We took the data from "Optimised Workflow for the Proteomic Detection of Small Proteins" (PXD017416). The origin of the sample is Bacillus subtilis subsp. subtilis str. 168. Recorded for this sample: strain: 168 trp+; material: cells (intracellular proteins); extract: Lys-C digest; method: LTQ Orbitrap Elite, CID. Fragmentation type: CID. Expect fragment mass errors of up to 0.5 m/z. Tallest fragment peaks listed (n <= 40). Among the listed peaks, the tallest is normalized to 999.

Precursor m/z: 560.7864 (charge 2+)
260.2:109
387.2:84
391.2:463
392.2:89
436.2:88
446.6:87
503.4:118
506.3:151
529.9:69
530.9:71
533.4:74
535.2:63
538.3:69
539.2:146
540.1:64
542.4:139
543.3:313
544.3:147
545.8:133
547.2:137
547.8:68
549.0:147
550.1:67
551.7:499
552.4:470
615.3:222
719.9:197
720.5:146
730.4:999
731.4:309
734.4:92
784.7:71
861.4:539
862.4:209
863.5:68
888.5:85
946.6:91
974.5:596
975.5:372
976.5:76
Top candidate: RTEVEDMLK
Chance of being right: 0.99
PTMs: none; Monoisotopic mass: 1119.5594 Da; Mass error: -1.0 ppm; Organism: Bacillus subtilis; Residues the ladder does not order: R1-E3, V4-E5
Annotation:
260.2:109 y_2
387.2:84 b_3
391.2:463 y_3
392.2:89 y_3 iso1
436.2:88 ?
446.6:87 ?
503.4:118 ?
506.3:151 y_4
529.9:69 ?
530.9:71 ?
533.4:74 ?
535.2:63 ?
538.3:69 ?
539.2:146 ?
540.1:64 ?
542.4:139 ?
543.3:313 ?
544.3:147 ?
545.8:133 ?
547.2:137 ?
547.8:68 ?
549.0:147 ?
550.1:67 ?
551.7:499 precursor-H2O++
552.4:470 ?
615.3:222 b_5
719.9:197 ?
720.5:146 ?
730.4:999 b_6
731.4:309 b_6 iso1
734.4:92 y_6
784.7:71 ?
861.4:539 b_7
862.4:209 b_7 iso1
863.5:68 ?
888.5:85 ?
946.6:91 y_8-H2O or a_8
974.5:596 b_8
975.5:372 b_8 iso1
976.5:76 ?